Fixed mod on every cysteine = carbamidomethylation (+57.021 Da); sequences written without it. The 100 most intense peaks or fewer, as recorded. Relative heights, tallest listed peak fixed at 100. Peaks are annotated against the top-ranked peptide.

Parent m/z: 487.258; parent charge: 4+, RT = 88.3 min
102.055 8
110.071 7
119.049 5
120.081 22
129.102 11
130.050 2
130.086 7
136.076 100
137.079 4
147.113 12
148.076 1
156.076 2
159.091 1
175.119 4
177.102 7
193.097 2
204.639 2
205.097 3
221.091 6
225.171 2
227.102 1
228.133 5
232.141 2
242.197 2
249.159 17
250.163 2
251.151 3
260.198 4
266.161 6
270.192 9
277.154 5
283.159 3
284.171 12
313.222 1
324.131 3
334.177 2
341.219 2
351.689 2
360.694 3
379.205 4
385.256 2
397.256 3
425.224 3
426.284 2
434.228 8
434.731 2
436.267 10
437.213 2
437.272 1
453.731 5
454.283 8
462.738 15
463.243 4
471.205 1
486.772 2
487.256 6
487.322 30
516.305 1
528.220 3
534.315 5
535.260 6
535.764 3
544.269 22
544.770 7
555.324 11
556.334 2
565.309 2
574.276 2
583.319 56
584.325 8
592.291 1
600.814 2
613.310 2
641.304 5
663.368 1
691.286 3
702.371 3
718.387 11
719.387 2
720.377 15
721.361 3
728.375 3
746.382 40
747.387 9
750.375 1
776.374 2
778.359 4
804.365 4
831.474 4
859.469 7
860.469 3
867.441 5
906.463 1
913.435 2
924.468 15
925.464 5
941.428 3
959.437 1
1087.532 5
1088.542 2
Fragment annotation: y1 = 147.113, y2 = 284.171, y3 = 397.256, y4 = 534.315, y6 = 720.377, y6^2+ = 360.694, y7 = 867.441, y7^2+ = 434.228, y8 = 924.468, y8^2+ = 462.738, y9 = 1087.532, y9^2+ = 544.269, y10^2+ = 600.814, b2 = 270.192, b4 = 454.283, b5 = 583.319, b6 = 746.382, b7 = 859.469, y1-H2O = 129.102, y1-NH3 = 130.086, y2-H2O = 266.161, y4-H2O = 516.305, y6-H2O = 702.371, y6-H2O^2+ = 351.689, y7-H2O^2+ = 425.224, y8-H2O = 906.463, y8-H2O^2+ = 453.731, y9-H2O^2+ = 535.260, b3-H2O^2+ = 175.119, b4-H2O = 436.267, b5-H2O = 565.309, b5-H2O^2+ = 283.159, b6-H2O = 728.375, a2 = 242.197, a4 = 426.284, a5 = 555.324, a6 = 718.387, a7 = 831.474, p^4+ = 487.256, GF-CO internal = 177.102, YG-CO internal = 193.097, GF internal = 205.097, YG internal = 221.091, YI-CO internal = 249.159, HI internal = 251.151, YI internal = 277.154, GEH internal = 324.131, IYG internal = 334.177, GEHI internal = 437.213, imm. E = 102.055, imm. H = 110.071, imm. F = 120.081, imm. Y = 136.076, imm. Y isotope = 137.079, YI-CO internal isotope = 250.163, y7^2+ isotope = 434.731, b4-H2O isotope = 437.272, y8^2+ isotope = 463.243, y9-H2O^2+ isotope = 535.764, y9^2+ isotope = 544.770, b5 isotope = 584.325, a6 isotope = 719.387, b6 isotope = 747.387, b7 isotope = 860.469, y8 isotope = 925.464, y9 isotope = 1088.542
Putative peptide: RLPSEYIYGFGEHIHK (0.90)
Modified residues: none | Formula: C91H132N24O24 | Share of listed intensity explained: 84% | Bonds covered: 12 of 15 | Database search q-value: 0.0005 | From protein: Sucrase-isomaltase, intestinal (Sis, F8VQM5) | Protein positions: 222-237 | Organism: Mus musculus | Termini: one end was not made by the enzyme | Order not fixed by the main ion series: R1-L2, P3-S4, G11-E12

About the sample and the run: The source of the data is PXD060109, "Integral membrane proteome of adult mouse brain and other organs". The sample was taken from Mus musculus. Sample conditions: genotype: wild type; material: intestine; extract: integral membrane fraction (carbonate-extracted); time: adult. Enzyme: trypsin.